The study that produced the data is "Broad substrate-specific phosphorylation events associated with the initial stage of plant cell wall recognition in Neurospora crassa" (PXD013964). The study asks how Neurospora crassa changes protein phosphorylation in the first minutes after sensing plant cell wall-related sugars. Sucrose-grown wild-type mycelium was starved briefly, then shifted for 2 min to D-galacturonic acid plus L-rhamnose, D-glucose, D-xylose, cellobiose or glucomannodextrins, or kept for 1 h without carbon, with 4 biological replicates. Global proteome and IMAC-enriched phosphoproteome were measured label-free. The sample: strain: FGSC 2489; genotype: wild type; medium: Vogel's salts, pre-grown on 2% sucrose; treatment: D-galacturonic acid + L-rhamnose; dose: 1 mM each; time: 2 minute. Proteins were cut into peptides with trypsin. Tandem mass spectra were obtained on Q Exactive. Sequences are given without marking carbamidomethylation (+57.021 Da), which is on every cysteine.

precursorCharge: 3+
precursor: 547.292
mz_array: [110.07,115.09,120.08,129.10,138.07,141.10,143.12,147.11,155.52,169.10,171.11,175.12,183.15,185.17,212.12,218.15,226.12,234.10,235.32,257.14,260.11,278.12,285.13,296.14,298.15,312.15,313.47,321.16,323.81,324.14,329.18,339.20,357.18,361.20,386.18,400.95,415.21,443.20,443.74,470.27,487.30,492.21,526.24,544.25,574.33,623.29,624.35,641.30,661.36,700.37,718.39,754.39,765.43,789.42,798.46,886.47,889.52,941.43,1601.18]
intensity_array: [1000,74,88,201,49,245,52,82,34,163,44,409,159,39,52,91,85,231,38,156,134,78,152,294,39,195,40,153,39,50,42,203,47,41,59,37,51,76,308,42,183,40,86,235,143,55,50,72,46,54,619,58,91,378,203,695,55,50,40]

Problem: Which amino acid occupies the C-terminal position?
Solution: Arginine (R).

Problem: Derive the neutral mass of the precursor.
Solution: In daltons, 1638.854, from (m/z − 1.00728) × 3.

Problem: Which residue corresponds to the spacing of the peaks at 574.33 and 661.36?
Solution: The gap amounts to 87.03; the matching residue is serine (S) at residue mass 87.03.

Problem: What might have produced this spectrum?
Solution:
- TGHFTPIPAGSSPSKR [99%]

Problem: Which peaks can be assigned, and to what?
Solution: 110.07 immonium H, 120.08 immonium F, 141.10 internal-PA-CO, 169.10 internal-PA, 175.12 y(1), 226.12 internal-PAG, 257.14 internal-HF-CO, 278.12 b(3)-H2O, 285.13 internal-HF, 296.14 b(3), 312.15 b(6)-H2O^2+, 321.16 b(6)^2+, 339.20 internal-IPAG, 386.18 internal-HFT, 415.21 a(4), 443.20 b(4), 443.74 y(9)^2+, 470.27 y(4)-NH3, 487.30 y(4), 526.24 b(5)-H2O, 544.25 b(5), 574.33 y(5), 623.29 b(6)-H2O, 641.30 b(6), 661.36 y(6), 700.37 y(7)-H2O, 718.39 y(7), 754.39 b(7), 789.42 y(8), 886.47 y(9)